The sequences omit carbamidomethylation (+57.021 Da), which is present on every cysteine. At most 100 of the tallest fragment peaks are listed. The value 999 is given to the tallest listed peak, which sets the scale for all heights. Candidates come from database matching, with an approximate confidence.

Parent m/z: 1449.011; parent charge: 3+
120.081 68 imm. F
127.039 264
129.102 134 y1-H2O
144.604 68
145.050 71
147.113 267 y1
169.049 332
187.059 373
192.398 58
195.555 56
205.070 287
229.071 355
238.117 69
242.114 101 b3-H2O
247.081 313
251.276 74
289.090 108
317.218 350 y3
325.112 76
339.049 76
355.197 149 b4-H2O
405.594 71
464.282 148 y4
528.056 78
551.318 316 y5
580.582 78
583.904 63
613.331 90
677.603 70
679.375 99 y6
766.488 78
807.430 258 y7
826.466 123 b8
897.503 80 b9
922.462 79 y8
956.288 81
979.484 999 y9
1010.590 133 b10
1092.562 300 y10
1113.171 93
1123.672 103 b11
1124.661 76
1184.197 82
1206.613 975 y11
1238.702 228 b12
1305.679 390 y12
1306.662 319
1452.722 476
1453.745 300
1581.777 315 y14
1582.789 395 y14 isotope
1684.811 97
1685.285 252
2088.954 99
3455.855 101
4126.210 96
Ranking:
#1 TASIKPEVALLDTQDMENMSDDDGWEFVNLGDQQSFGIK isolated at M+1, moderate
#2 TASIKPEVALLDTQDMEN(deam)MSDDDGWEFVNLGDQQSFGIK, very weak
The extra dalton could be deamidation or an isotope peak.
From protein: Importin-5 (IPO5, O00410)
Position in protein: 633-671
Protein's organism: Homo sapiens
Measured neutral mass: 4344.011 Da (M+1 peak)

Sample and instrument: The biological material was derived from Homo sapiens. Affinity purification of tagged Nematostella GW182 constructs (full length, CED domain, CED tryptophan-to-alanine mutant, CED deletion, DNAJ fragment) or GST from HEK293 cell lysates, followed by LC-MS/MS on a Q Exactive. Sample details: strain: HEK293; material: cells; method: affinity purification LC-MS/MS, Q Exactive. Digestion enzyme: trypsin. The fragmentation method was HCD.